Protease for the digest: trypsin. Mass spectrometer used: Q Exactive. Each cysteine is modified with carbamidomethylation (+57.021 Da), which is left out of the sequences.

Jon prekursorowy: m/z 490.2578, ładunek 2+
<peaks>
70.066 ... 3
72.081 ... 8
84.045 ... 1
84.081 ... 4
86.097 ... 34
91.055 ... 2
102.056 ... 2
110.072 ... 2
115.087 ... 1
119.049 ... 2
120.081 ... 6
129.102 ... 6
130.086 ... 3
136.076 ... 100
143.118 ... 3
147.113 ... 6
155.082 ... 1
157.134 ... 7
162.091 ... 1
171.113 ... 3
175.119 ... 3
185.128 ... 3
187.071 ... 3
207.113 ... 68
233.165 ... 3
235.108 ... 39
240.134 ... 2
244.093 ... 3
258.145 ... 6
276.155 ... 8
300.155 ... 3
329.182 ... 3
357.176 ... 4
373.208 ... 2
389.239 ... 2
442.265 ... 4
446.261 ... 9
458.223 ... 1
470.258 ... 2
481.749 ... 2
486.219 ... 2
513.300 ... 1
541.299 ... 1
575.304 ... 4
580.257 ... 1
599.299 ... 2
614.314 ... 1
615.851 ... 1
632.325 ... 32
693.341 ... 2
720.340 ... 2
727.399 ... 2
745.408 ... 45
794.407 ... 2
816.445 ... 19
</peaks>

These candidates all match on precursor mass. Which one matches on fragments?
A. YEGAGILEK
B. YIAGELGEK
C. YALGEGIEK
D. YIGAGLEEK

YALGEGIEK, choice C.

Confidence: 99%
What each peak is:
| m/z | ion |
|---|---|
| 147.113 | y1 |
| 276.155 | y2 |
| 389.239 | y3 |
| 446.261 | y4 |
| 575.304 | y5 |
| 632.325 | y6 |
| 745.408 | y7 |
| 373.208 | y7++ |
| 816.445 | y8 |
| 235.108 | b2 |
| 129.102 | y1-H2O |
| 130.086 | y1-NH3 |
| 258.145 | y2-H2O |
| 614.314 | y6-H2O |
| 727.399 | y7-H2O |
| 207.113 | a2 |
| 481.749 | precursor-NH3++ |
| 143.118 | LG-CO internal |
| 157.134 | AL-CO internal |
| 171.113 | LG internal |
| 185.128 | AL internal |
| 187.071 | GE internal |
| 244.093 | GEG internal |
| 300.155 | LGE internal |
| 357.176 | LGEG internal |
| 84.045 | imm(E-H2O) |
| 84.081 | imm(K-NH3) |
| 86.097 | imm(L/I) |
| 102.056 | imm(E) |
| 136.076 | imm(Y) |